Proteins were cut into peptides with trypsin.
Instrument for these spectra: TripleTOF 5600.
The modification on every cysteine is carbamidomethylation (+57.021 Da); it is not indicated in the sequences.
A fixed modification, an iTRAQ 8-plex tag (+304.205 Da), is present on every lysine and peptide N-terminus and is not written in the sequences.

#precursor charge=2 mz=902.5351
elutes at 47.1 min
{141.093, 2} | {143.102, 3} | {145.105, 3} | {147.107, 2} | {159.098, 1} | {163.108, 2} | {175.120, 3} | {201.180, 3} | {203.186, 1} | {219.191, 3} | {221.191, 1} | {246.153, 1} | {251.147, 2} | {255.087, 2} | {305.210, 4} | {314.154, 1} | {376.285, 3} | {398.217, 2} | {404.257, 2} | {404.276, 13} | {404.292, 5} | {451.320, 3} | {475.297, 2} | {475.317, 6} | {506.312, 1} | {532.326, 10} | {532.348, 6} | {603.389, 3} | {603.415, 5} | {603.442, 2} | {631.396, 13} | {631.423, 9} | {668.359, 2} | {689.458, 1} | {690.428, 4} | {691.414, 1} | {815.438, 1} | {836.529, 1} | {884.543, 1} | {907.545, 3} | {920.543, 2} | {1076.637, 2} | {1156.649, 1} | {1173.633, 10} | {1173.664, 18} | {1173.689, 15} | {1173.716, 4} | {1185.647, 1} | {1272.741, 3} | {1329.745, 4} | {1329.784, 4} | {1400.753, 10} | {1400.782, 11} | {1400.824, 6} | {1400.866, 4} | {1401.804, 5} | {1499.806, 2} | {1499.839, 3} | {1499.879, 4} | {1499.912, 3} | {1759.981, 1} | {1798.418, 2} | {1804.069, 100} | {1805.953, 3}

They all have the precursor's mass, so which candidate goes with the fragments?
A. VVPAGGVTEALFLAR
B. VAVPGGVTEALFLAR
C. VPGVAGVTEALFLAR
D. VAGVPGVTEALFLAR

Chosen: D (VAGVPGVTEALFLAR). The number of matched b and y ions is 7 for A, 9 for B, 7 for C and 13 for D.

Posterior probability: 0.99
Marked peaks: 175.12: y(1), 246.15: y(2), 305.21: whole tag, 376.29: a(1), 404.28: b(1), 475.32: b(2), 506.31: y(4), 532.35: b(3), 603.42: a(4), 631.40: b(4), 690.43: y(6), 884.54: b(7), 1156.65: y(11)-NH3, 1173.66: y(11), 1272.74: y(12), 1329.75: y(13), 1400.78: y(14), 1804.07: p